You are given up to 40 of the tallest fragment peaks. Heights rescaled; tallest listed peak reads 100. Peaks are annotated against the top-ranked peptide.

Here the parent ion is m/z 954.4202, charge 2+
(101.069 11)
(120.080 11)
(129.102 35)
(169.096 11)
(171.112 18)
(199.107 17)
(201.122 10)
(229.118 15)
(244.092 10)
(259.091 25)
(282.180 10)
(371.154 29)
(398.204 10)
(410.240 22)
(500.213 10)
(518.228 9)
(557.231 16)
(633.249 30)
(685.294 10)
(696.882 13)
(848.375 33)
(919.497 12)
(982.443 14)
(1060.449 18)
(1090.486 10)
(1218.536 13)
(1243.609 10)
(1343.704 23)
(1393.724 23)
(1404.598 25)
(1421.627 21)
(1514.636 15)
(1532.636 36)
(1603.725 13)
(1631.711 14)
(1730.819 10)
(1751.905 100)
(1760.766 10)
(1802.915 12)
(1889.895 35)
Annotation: 101.069 -> immonium Q, 120.080 -> immonium F, 171.112 -> a2, 199.107 -> b2, 201.122 -> int. VE-28, 229.118 -> int. VE, 244.092 -> int. DQ, 259.091 -> y2-18, 371.154 -> b4, 500.213 -> b5-18, 518.228 -> b5, 557.231 -> int. PSWAD, 633.249 -> b6, 685.294 -> int. PSWADQ, 848.375 -> b8, 1060.449 -> y9, 1218.536 -> b11, 1404.598 -> b13, 1514.636 -> b14-18, 1603.725 -> a15, 1631.711 -> b15, 1760.766 -> b16
ID: PTGDFDSKPSWADQVEE (confidence 99%)
Mods: none
Monoisotopic mass: 1906.8221 Da
Mass error: +2.0 ppm
Explained intensity: 47%
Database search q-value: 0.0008
Protein match: Eukaryotic translation initiation factor 3 subunit G (Eif3g, Q9Z1D1)
Measured neutral mass: 1906.826 Da
Order not shown by the fragments: P1-T2, G3-D4, S7-K8, P9-W11, A12-D13, Q14-V15

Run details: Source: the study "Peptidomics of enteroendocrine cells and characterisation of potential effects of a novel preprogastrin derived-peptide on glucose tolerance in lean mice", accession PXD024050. The sample is from Mus musculus. Prep note: protease digestion skipped. Instrument | Q Exactive.